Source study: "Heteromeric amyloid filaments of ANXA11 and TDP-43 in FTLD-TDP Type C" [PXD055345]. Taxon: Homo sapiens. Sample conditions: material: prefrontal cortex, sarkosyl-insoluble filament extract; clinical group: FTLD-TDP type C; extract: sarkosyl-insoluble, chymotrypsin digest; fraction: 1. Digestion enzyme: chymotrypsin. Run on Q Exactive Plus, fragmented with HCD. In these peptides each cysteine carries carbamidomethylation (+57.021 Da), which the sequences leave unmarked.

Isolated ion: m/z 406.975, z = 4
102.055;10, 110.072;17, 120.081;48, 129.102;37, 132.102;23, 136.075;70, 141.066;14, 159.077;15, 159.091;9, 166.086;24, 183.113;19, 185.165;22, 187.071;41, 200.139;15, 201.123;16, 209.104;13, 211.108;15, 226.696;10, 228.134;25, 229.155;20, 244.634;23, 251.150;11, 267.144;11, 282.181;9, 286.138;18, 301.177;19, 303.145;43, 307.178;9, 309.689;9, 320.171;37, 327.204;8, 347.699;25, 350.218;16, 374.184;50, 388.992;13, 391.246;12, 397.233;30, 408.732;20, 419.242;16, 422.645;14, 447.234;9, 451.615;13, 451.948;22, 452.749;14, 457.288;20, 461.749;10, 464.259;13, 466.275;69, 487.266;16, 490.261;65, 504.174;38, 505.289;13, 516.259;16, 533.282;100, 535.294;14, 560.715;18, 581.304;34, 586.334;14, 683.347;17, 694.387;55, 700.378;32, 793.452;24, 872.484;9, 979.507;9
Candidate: YRVNIGEVLDKRY (firm)
Elemental formula: C73H117N21O21
Monoisotopic mass: 1623.8733 Da
Bonds covered: 9 of 12
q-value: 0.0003
Taxon: Homo sapiens
Measured neutral mass: 1623.871 Da
Order not fixed by the main ion series: Y1-R2, K11-Y13
Peaks accounted for: 102.055 Imm-E, 136.075 Imm-Y, 159.077 internal-GE-28, 187.071 internal-GE, 267.144 b4^2, 286.138 internal-GEV, 303.145 b2-17, 320.171 b2, 347.699 y5^2, 391.246 a3, 397.233 y6^2, 419.242 b3, 452.749 y7-18^2, 461.749 y7^2, 466.275 y3, 490.261 y8^2, 505.289 a4, 516.259 b4-17, 533.282 b4, 581.304 y4, 694.387 y5, 793.452 y6, 979.507 y8
Probable co-eluting peptide: INVIHAF/2 at m/z 407.23, with 166.086 y1, 228.134 b2, 327.204 b3, 374.184 y3, 487.266 y4, 586.334 y5, 700.378 y6